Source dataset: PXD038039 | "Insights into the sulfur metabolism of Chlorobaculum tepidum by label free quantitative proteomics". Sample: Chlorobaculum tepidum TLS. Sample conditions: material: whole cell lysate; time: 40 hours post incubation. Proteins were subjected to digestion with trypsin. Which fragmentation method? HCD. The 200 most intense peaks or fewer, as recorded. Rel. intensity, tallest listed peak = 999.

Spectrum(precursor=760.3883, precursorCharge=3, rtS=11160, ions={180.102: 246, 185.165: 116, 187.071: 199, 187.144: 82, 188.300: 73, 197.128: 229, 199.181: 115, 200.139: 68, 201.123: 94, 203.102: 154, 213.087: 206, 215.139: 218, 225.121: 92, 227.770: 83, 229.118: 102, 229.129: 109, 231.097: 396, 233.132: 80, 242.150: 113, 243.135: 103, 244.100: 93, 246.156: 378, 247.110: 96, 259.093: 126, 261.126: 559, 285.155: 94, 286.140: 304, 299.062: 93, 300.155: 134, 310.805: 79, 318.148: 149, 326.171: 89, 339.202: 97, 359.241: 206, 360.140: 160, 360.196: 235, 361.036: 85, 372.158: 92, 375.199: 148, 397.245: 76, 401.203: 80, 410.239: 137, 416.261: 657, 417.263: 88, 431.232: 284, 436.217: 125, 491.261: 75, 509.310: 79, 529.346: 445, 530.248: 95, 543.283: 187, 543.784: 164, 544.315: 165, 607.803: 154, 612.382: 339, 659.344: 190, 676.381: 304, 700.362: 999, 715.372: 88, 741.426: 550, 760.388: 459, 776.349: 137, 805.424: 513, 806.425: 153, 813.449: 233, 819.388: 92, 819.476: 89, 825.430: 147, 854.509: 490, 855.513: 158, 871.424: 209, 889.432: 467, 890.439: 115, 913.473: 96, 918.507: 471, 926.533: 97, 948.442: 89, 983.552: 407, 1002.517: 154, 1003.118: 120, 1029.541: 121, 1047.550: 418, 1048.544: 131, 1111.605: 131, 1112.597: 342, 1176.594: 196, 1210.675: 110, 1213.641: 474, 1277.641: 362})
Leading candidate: IM[Oxidation]VALDTEITEELEM[Oxidation]LGLAR, probability 99%
Theoretical neutral mass: 2278.1436 Da; Precursor mass error: -0.2 ppm; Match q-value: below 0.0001; Organism: Chlorobaculum tepidum; Stretches of unproven order: I1-M2, T7-E8, A19-R20
Assignments: b2-CH4SO at 197.128, y2-NH3 at 229.129, a2 at 233.132, internal GLA at 242.150, y2 at 246.156, b2 at 261.126, internal ALD at 300.155, internal M[Oxidation]VA at 318.148, y3 at 359.241, internal TEE at 360.140, b3 at 360.196, internal ALDT at 401.203, y4 at 416.261, y4 isotope at 417.263, b4 at 431.232, y5 at 529.346, b5 at 544.315, y6-CH4SO at 612.382, b6 at 659.344, y6 at 676.381, y7-CH4SO at 741.426, parent+++ at 760.388, y7 at 805.424, y7 isotope at 806.425, b8-CH4SO at 825.430, y8-CH4SO at 854.509, y8-CH4SO isotope at 855.513, b8-H2O at 871.424, b8 at 889.432, b8 isotope at 890.439, y8 at 918.507, y9-CH4SO at 983.552, b9 at 1002.517, y9-H2O at 1029.541, y9 at 1047.550, y9 isotope at 1048.544, y10-CH4SO at 1112.597, y10 at 1176.594, y11-CH4SO at 1213.641, y11 at 1277.641